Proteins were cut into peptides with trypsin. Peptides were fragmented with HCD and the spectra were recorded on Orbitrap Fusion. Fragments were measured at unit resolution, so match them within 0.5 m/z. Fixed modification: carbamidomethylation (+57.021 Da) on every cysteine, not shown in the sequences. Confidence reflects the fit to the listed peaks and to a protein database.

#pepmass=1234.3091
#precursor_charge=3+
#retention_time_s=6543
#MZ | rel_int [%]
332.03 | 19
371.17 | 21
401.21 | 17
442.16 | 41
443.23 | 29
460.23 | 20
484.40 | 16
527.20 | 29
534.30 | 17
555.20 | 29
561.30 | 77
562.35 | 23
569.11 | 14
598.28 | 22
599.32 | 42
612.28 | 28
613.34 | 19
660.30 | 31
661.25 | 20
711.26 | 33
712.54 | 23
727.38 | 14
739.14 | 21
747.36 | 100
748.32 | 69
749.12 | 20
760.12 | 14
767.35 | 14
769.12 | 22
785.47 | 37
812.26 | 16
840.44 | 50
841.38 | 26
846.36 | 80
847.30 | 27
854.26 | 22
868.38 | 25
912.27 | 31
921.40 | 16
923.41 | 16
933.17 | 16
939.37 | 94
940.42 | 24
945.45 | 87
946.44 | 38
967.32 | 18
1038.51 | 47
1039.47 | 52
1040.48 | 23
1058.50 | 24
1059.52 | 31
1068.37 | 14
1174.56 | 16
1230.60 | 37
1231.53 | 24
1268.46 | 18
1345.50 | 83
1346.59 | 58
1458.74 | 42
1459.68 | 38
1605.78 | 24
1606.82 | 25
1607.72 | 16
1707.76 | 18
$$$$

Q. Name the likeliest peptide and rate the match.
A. {"AIADALGVEVVWNQENLTATFIDGDIVVSVTQNAK": 0.99}

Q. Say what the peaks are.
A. y3 at 332.03, b4 at 371.17, b5 at 442.16, y4 at 460.23, a6 at 527.20, b6 at 555.20, y5 at 561.30, y5 isotope at 562.35, b7 at 612.28, y6 at 660.30, b8 at 711.26, y7 at 747.36, b9 at 840.44, b9 isotope at 841.38, y8 at 846.36, y8 isotope at 847.30, b17++ at 912.27, b10-H2O at 921.40, b10 at 939.37, b10 isotope at 940.42, y9 at 945.45, y9 isotope at 946.44, b11 at 1038.51, b20-H2O++ at 1039.47, y10 at 1058.50, y12 at 1230.60, y12 isotope at 1231.53, y13 at 1345.50, y13 isotope at 1346.59, y14 at 1458.74, y14 isotope at 1459.68, y15 at 1605.78, y15 isotope at 1606.82

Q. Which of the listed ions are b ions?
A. b4, b5, b6, b7, b8, b9, b10, b11 and b17.